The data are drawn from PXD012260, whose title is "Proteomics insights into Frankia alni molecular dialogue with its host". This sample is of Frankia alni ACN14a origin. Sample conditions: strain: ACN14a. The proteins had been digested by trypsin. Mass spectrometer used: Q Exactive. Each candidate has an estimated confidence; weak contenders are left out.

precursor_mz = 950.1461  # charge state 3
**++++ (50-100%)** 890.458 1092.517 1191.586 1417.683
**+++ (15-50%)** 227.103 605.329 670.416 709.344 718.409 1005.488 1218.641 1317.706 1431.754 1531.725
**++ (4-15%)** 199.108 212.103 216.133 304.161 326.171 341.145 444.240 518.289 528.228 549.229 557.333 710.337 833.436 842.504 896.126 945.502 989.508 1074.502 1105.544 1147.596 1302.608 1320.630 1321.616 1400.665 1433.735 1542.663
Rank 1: SKLDLITAM(+15.99)SAAVNPEVSDGDLSTIER (prob. 0.99)
PTMs: oxidation on M9; Molecular formula: C119H202N32O46S; Matched intensity: 91%; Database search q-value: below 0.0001; Neutral mass: 2847.416 Da; Order not fixed by the main ion series: S1-K2, L3-L5, T7-A8, M9-A11, T24-I25, E26-R27
Annotation:
199.108: b2-NH3
212.103: internal-NP
216.133: b2
227.103: internal-PE
304.161: y2
326.171: internal-PEV
341.145: internal-NPE
518.289: y4
528.228: internal-PEVSD
557.333: b5
605.329: y5
670.416: b6
709.344: y13^2
718.409: y6
833.436: y7
842.504: b8
890.458: y8
1005.488: y9
1074.502: y10-H2O
1092.517: y10
1147.596: b11
1191.586: y11
1218.641: b12
1302.608: y12-H2O
1317.706: b13
1320.630: y12
1400.665: y13-NH3
1417.683: y13
1431.754: b14
1531.725: y14